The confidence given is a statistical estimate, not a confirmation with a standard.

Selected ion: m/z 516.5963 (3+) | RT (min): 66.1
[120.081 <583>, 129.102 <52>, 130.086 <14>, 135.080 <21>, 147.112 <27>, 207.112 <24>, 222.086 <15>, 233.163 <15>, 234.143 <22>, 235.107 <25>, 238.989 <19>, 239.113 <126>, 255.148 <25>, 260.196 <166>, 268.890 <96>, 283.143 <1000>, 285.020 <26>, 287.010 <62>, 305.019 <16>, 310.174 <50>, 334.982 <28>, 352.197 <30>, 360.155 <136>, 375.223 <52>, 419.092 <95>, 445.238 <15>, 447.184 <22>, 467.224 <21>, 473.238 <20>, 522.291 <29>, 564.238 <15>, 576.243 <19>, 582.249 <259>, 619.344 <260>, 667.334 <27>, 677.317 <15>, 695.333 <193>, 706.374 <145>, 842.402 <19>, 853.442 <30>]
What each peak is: y_1 (147.11), y_2 (260.20), y_3 (375.22), y_4 (522.29), y_5 (619.34), y_5^2 (310.17), y_6 (706.37), y_7 (853.44), b_2 (239.11), b_3 (352.20), b_4 (467.22), b_5 (582.25), b_6 (695.33), b_7 (842.40), y_1-18 (129.10), y_1-17 (130.09), b_5-18 (564.24), b_6-18 (677.32), a_6 (667.33), int FS-28 (207.11), int FS (235.11), int PFD (360.16), int SPFD (447.18), int PFDL (473.24), Imm-F (120.08)
Possible peptides: {"THLDDIFSPFDLK": "secure"}
Modified residues: none | Monoisotopic mass: 1546.7668 Da | Error: +0.2 ppm | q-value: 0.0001 | Protein match: RNA cytidine acetyltransferase (KRE33, P53914) | Protein positions: 828-840 | Precursor neutral mass: 1546.767 Da | Order taken from the database: T1-H2

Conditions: Sample: Saccharomyces cerevisiae. The sample: strain: BY4741; material: cells; genotype: NAT3-protein A tagged; treatment: bait Nat3p (NatB); extract: IgG affinity purification of translating ribosomes (sel-TRAP). Protease used: trypsin. How were the spectra acquired? On Q Exactive, using HCD.